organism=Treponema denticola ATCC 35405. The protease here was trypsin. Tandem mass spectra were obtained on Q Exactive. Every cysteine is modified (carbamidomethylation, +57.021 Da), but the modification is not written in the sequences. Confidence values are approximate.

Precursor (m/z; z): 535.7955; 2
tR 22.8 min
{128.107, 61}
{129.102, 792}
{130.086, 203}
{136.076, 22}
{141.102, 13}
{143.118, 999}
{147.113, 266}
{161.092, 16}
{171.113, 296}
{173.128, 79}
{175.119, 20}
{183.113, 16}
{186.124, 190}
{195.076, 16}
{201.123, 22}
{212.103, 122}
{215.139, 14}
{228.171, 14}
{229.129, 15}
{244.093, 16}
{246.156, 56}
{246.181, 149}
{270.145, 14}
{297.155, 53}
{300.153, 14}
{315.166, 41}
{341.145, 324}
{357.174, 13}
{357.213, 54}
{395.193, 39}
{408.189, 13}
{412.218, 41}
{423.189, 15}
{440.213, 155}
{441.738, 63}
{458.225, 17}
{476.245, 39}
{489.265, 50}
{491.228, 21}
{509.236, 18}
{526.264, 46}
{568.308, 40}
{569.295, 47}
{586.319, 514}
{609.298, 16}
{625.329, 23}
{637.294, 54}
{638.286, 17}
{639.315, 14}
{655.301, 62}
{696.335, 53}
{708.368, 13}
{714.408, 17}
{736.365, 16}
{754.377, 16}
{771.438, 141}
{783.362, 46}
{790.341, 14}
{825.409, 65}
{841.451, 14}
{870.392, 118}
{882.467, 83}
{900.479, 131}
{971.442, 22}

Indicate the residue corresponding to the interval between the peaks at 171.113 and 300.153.
The residue matching the gap of 129.040 is glutamate (E), residue mass 129.043.

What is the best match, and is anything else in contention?
GLEGKPNEVK (confidence 0.99)

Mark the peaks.
143.118 a2; 129.102 y1-H2O; 586.319 y5; 341.145 int(PNE); 171.113 b2; 147.113 y1; 130.086 y1-NH3; 186.124 int(GK); 440.213 int(PNEV); 246.181 y2; 771.438 y7; 900.479 y8; 212.103 int(PN); 882.467 y8-H2O; 825.409 b8; 441.738 y8-H2O++; 357.213 y3-H2O; 297.155 int(EGK-H2O); 489.265 y4; 569.295 y5-NH3; 315.166 int(EGK); 412.218 int(EGKP); 568.308 y5-H2O; 714.408 y6; 244.093 int(NE); 228.171 y2-H2O; 300.153 b3; 357.174 b4

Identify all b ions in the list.
b2, b3, b4 and b8.

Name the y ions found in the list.
y1, y2, y4, y5, y6, y7 and y8.

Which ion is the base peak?
For m/z 143.118, the assignment is a2: the first 2 residues (GL), charge 1+, minus CO.

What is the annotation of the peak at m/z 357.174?
The annotation at m/z 357.174 is b4, which stands for the first 4 residues (GLEG), charge 1+.